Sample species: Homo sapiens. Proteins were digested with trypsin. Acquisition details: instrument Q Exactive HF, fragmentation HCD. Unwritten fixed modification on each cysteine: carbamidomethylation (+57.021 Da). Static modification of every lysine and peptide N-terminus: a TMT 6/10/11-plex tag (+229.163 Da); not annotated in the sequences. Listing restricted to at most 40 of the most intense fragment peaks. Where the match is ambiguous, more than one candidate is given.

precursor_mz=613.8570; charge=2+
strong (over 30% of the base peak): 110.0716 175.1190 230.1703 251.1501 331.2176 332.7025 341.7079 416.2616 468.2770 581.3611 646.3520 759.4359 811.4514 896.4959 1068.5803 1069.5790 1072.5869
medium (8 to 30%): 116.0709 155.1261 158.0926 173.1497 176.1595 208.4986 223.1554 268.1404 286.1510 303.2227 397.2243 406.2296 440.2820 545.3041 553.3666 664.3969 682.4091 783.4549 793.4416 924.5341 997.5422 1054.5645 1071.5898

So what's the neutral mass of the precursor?
1225.699 Da; that is (m/z − 1.00728) times 2.

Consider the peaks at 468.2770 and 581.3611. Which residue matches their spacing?
A gap of 113.0841 fits leucine or isoleucine (L/I), residue mass 113.0841.

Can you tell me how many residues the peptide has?
It contains 8 residues.

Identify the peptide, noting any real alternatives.
1. THLTELQR	99%

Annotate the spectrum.
  110.07 H immonium
  158.09 y1-NH3+
  175.12 y1+
  223.16 int HL-CO
  230.17 whole tag
  251.15 int HL
  286.15 y2-NH3+
  303.22 a1+
  331.22 b1+
  332.70 b4-H2O++
  341.71 b4++
  397.22 b5-H2O++
  406.23 b5++
  416.26 y3+
  440.28 a2+
  468.28 b2+
  545.30 y4+
  553.37 a3+
  581.36 b3+
  646.35 y5+
  664.40 b4-H2O+
  682.41 b4+
  759.44 y6+
  783.45 a5+
  793.44 b5-H2O+
  811.45 b5+
  896.50 y7+
  924.53 b6+